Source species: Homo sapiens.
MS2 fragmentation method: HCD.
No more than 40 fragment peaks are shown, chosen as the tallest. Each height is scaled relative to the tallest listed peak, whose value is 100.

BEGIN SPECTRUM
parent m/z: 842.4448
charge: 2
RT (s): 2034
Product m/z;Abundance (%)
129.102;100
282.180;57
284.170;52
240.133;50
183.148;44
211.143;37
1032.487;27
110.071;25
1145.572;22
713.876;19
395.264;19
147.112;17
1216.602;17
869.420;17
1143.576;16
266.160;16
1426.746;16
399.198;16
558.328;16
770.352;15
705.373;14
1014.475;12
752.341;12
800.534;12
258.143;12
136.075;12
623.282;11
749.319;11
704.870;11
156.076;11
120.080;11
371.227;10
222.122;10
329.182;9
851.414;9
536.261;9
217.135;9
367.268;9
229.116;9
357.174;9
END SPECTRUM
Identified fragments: y1 (147.112) | y2 (284.170) | y3 (399.198) | y4 (536.261) | y5 (623.282) | y6 (770.352) | y7 (869.420) | y8 (1032.487) | y9 (1145.572) | y10 (1216.602) | y12 (1426.746) | y12²⁺ (713.876) | b2 (258.143) | y1-H2O (129.102) | y2-H2O (266.160) | y6-H2O (752.341) | y7-H2O (851.414) | y8-H2O (1014.475) | y12-H2O²⁺ (704.870) | y12-NH3²⁺ (705.373) | b2-H2O (240.133) | internal-PL-CO (183.148) | internal-PL (211.143) | internal-PLA (282.180) | internal-PLAL (395.264) | internal-PLALY (558.328) | H immonium (110.071) | F immonium (120.080) | Y immonium (136.075)
Peptide matches:
  EKPLALYVFSHN(deam)HK | 99%
PTMs: deamidation on N12; Theoretical neutral mass: 1682.8780 Da; Matched intensity: 86%; Bonds covered: 11 of 13; Protein: Aldehyde dehydrogenase family 3 member A2 (ALDH3A2, P51648); Position in protein: 356-369; Precursor neutral mass: 1682.875 Da; Order taken from the database: E1-K2, P3-L4